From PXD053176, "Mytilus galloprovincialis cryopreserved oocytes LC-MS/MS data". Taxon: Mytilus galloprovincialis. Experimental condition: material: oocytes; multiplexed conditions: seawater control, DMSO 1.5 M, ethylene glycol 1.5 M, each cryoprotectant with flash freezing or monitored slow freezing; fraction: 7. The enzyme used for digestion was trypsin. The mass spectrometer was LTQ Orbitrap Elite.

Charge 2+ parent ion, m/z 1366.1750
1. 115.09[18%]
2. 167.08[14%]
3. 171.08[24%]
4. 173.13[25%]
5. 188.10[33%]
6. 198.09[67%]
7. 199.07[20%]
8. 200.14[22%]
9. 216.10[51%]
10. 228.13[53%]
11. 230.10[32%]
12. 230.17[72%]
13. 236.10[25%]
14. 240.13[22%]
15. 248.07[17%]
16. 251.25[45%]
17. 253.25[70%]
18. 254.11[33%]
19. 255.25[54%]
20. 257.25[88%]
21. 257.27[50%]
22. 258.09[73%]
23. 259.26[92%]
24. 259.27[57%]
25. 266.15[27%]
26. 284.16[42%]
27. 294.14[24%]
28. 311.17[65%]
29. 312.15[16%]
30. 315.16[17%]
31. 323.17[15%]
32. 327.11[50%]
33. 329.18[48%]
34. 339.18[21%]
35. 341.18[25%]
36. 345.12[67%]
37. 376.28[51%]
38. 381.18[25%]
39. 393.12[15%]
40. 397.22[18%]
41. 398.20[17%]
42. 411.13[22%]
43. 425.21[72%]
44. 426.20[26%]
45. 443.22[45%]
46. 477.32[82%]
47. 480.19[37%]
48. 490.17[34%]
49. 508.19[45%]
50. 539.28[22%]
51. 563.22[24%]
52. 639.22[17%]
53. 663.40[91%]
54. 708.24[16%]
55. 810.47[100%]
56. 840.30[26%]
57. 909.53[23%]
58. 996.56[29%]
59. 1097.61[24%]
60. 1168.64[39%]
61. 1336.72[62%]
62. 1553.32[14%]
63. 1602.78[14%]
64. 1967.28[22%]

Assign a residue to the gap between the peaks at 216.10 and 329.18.
Gap: 113.08 | Match: leucine or isoleucine (L/I) | Residue mass: 113.08

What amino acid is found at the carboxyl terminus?
It is lysine (K).

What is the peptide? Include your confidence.
QSINIPC[Carbamidomethyl]SYMSNPAATSVFWTK[TMT6plex] (0.99)

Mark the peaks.
a(2) (188.10), b(2)-H2O (198.09), b(2)-NH3 (199.07), b(2) (216.10), intact tag (230.17), internal PAA (240.13), b(3)-H2O (311.17), b(3)-NH3 (312.15), internal SIN (315.16), internal PC[Carbamidomethyl]S-H2O (327.11), b(3) (329.18), internal PAAT (341.18), internal PC[Carbamidomethyl]S (345.12), y(1) (376.28), internal C[Carbamidomethyl]SY-H2O (393.12), internal C[Carbamidomethyl]SY (411.13), b(4)-H2O (425.21), b(4)-NH3 (426.20), b(4) (443.22), y(2) (477.32), internal PC[Carbamidomethyl]SY (508.19), b(5)-NH3 (539.28), y(3) (663.40), y(4) (810.47), y(5) (909.53), y(7) (1097.61), y(8) (1168.64)

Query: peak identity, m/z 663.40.
m/z 663.40 = y(3); the last 3 residues (WTK), charge 1+.

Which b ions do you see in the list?
b2, b3 and b4.

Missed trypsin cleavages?
The peptide contains none.

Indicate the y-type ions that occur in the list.
y1, y2, y3, y4, y5, y7 and y8.